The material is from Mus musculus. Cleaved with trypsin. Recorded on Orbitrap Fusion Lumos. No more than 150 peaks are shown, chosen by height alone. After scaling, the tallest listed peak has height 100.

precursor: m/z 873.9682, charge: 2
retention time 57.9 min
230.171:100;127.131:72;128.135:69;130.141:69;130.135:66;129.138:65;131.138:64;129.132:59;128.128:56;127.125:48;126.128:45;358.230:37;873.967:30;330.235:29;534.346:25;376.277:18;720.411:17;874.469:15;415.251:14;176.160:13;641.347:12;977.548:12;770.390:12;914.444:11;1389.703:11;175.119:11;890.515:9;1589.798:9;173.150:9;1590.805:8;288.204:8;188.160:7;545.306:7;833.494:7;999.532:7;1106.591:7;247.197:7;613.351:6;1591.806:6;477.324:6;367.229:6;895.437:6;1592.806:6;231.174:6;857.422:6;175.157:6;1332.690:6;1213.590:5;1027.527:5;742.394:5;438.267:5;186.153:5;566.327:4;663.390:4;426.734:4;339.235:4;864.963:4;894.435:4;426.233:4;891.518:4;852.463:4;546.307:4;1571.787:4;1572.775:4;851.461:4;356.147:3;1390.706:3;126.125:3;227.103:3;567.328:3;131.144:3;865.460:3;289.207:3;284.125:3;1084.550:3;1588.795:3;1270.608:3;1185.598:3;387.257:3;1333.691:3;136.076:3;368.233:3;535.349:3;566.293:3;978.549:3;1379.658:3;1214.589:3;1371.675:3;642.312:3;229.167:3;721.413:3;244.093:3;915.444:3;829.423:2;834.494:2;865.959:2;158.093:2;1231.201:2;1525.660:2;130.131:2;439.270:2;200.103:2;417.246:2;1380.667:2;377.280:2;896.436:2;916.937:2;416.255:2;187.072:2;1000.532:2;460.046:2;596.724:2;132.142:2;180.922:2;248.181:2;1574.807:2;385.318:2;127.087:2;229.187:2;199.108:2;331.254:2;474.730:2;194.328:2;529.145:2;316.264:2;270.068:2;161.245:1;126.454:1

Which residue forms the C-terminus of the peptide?
That is lysine (K).

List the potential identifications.
(tmt)-QGPEESGLGEGTK(tmt)
ID confidence: 99%
Runners-up: n/a

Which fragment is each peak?
126.125: tag reporter, 126.128: tag reporter, 127.125: tag reporter, 127.131: tag reporter, 128.128: tag reporter, 128.135: tag reporter, 129.132: tag reporter, 129.138: tag reporter, 130.131: tag reporter, 130.135: tag reporter, 130.141: tag reporter, 131.138: tag reporter, 131.144: tag reporter, 132.142: tag reporter M+1, 187.072: int. GE, 199.108: int. PE-28, 227.103: int. PE, 230.171: intact tag, 231.174: intact tag M+1, 244.093: int. GEG, 284.125: int. GPE, 330.235: a1, 356.147: int. PEE, 358.230: b1, 376.277: y1, 377.280: y1 M+1, 387.257: a2, 415.251: b2, 416.255: b2 M+1, 417.246: y6^2, 477.324: y2, 534.346: y3, 535.349: y3 M+1, 613.351: a4, 641.347: b4, 663.390: y4, 720.411: y5, 721.413: y5 M+1, 742.394: a5, 770.390: b5, 829.423: a6, 833.494: y6, 834.494: y6 M+1, 857.422: b6, 864.963: p-18^2, 865.460: p-18^2 M+1, 865.959: p-18^2 M+2, 873.967: p^2, 874.469: p^2 M+1, 890.515: y7, 891.518: y7 M+1, 914.444: b7, 915.444: b7 M+1, 977.548: y8, 978.549: y8 M+1, 999.532: a8, 1000.532: a8 M+1, 1027.527: b8, 1084.550: b9, 1106.591: y9, 1185.598: a10, 1213.590: b10, 1214.589: b10 M+1, 1270.608: b11, 1332.690: y11, 1333.691: y11 M+1, 1389.703: y12, 1390.706: y12 M+1

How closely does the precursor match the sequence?
Calc. m/z 873.9673, error +1.0 ppm.

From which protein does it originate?
Unconventional myosin-XVIIIa (Myo18a, Q9JMH9), residues 731 to 743.

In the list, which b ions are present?
b1, b2, b4, b5, b6, b7, b8, b9, b10 and b11.